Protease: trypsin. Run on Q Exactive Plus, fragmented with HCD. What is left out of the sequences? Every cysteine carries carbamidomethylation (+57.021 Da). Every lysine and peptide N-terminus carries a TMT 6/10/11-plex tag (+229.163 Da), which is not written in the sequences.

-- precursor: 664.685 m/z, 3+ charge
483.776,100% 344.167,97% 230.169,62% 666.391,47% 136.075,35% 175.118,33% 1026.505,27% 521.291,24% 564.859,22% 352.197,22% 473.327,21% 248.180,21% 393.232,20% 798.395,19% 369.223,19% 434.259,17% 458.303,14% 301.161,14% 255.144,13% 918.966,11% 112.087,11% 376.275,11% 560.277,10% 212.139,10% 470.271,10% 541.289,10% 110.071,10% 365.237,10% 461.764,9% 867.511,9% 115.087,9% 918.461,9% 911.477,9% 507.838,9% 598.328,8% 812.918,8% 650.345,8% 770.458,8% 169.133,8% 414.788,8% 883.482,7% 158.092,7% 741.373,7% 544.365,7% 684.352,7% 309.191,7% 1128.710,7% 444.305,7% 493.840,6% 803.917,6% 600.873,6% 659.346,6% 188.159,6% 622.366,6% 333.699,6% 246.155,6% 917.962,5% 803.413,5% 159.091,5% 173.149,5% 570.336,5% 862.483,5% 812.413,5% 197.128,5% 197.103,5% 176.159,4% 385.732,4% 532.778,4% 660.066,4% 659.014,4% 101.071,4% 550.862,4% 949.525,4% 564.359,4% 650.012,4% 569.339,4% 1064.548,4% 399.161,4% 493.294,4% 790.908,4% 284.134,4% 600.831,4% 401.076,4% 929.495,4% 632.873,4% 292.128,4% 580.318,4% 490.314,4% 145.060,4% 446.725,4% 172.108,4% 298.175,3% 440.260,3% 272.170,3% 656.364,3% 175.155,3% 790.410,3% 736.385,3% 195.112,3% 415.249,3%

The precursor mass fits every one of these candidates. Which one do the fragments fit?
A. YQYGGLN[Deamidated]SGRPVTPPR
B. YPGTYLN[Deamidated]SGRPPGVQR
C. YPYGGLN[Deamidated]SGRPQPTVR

A, YQYGGLN[Deamidated]SGRPVTPPR. Series b and y, matched ions: 19 for A, 2 for B and 2 for C.

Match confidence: high
Interpreted peaks:
483.78,y9 2+
230.17,tag ion
666.39,y6
136.08,Imm-Y
175.12,y1
1026.51,b7
521.29,b2
352.20,y3-NH3
393.23,b1
798.40,b5
369.22,y3
301.16,int SGR
255.14,y2-NH3
112.09,Imm-R-NH3
470.27,y4
541.29,y10 2+
365.24,a1
911.48,b6
812.92,b13 2+ isotope
169.13,int PV-CO
883.48,a6
158.09,y1-NH3
741.37,b4
684.35,b3
803.92,b13-H2O 2+ isotope
659.35,precursor-NH3 3+ isotope
333.70,y6 2+
803.41,b13-H2O 2+
862.48,y8-NH3
812.41,b13 2+
197.13,int PV
532.78,y10-NH3 2+
659.01,precursor-NH3 3+
101.07,Imm-Q
949.53,y9-NH3
569.34,y5
1064.55,y10-NH3
493.29,a2
292.13,int QY
145.06,int SG
298.18,int PVT
440.26,y8 2+
272.17,y2
656.36,a3
736.39,y14 2+
195.11,int PP